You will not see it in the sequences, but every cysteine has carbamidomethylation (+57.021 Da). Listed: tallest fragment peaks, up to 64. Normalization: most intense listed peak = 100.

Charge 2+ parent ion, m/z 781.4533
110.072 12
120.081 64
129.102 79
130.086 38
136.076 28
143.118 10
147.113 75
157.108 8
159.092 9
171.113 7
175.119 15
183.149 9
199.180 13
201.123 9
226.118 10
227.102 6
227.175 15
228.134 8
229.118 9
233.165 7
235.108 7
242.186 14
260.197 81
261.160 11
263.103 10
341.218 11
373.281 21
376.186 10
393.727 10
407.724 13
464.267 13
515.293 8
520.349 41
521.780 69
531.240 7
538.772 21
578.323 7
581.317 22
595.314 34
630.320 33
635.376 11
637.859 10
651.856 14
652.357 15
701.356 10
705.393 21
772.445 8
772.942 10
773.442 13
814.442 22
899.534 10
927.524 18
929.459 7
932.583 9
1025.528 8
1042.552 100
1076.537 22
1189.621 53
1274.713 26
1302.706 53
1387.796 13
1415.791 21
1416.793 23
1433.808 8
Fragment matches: 147.113 y1, 260.197 y2, 373.281 y3, 520.349 y4, 635.376 y5, 932.583 y8, 515.293 b4, 630.320 b5, 701.356 b6, 814.442 b7, 407.724 b7^2+, 927.524 b8, 464.267 b8^2+, 1042.552 b9, 521.780 b9^2+, 1189.621 b10, 595.314 b10^2+, 1302.706 b11, 651.856 b11^2+, 1415.791 b12, 129.102 y1-H2O, 130.086 y1-NH3, 242.186 y2-H2O, 1025.528 b9-NH3, 899.534 a8, 1274.713 a11, 1387.796 a12, 772.445 precursor-H2O^2+, 772.942 precursor-NH3^2+, 199.180 int LI-CO, 201.123 int ID-CO, 227.175 int LI, 229.118 int ID, 233.165 int FL-CO, 235.108 int DF-CO, 261.160 int FL, 263.103 int DF, 376.186 int IDF, 120.081 imm. F, 652.357 b11^2+ isotope, 773.442 precursor-NH3^2+ isotope, 1416.793 b12 isotope
Peptide: RKTEDALIDFLLK [secure, 99%]
Mods: none | Precursor error: +2.9 ppm | Bonds covered: 9 of 12 | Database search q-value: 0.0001 | From protein: DUF1911 domain-containing protein (Cthe_2826, A3DJ96) | Position in protein: 130-142 | Species: Acetivibrio thermocellus | Observed mass: 1560.892 Da | Residues whose order the peaks leave open: R1-E4

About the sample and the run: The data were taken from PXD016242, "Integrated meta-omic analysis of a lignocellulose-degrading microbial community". Recorded for this sample: organism: SEM1b microbial consortium (Ruminiclostridium thermocellum, Coprothermobacter proteolyticus, Methanothermobacter thermautotrophicus and others); material: cells from culture; medium: spruce cellulose medium; time: 23 h. Cleavage enzyme: trypsin. Peptides were fragmented with HCD and the spectra were recorded on Q Exactive.